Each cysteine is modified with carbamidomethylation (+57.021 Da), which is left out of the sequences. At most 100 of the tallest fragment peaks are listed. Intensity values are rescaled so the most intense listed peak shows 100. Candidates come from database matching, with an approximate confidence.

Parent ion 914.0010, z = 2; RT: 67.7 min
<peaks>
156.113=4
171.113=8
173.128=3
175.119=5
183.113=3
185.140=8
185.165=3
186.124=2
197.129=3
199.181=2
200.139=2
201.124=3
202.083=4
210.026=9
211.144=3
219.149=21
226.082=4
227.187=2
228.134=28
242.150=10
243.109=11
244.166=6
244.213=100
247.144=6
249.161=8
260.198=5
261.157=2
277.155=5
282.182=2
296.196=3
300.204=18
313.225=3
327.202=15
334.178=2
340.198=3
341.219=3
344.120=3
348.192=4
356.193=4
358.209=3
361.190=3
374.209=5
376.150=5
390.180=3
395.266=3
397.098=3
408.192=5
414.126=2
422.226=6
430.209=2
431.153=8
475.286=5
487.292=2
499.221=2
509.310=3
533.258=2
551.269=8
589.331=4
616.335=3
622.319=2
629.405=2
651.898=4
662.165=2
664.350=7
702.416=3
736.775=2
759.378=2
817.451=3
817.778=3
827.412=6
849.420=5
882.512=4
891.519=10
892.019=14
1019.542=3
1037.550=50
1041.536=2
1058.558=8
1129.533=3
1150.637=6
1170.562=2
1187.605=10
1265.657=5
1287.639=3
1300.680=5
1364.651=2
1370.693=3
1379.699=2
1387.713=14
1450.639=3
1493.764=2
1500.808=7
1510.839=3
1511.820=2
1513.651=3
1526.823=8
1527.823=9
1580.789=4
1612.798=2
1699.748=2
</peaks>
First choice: INVLSLENNQLNSQIK
Confidence: 0.99
Alternative assignments: none in contention
Mods: none | Molecular formula: C78H135N23O27 | Theoretical neutral mass: 1825.9898 Da | Mass error: -1.3 ppm | Explained intensity: 18% | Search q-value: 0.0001 | From protein: Uncharacterized protein (EHI_030150, C4M449) | Taxon: Entamoeba histolytica | Neutral mass: 1825.987 Da
Fragment annotation: 228.134: b2; 327.202: b3; 1387.713: y12; 1187.605: y10; 1058.558: y9; 1500.808: y13; 1300.680: y11; 475.286: y4; 260.198: y2; 589.331: y5; 1370.693: y12-NH3; 509.310: b5-H2O; 702.416: y6; 1170.562: y10-NH3; 200.139: a2; 1041.536: y9-NH3

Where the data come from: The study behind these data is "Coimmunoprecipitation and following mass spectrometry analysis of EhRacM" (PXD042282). The sample under study is from Entamoeba histolytica HM-1:IMSS. Conditions of this sample: strain: HM-1:IMSS; material: trophozoites; genotype: HA-EhRacM overexpression; treatment: DSP crosslinking; medium: BIS medium; extract: anti-HA co-immunoprecipitation eluate. For digestion, trypsin was used. The experiment used Orbitrap Fusion Lumos as its mass spectrometer.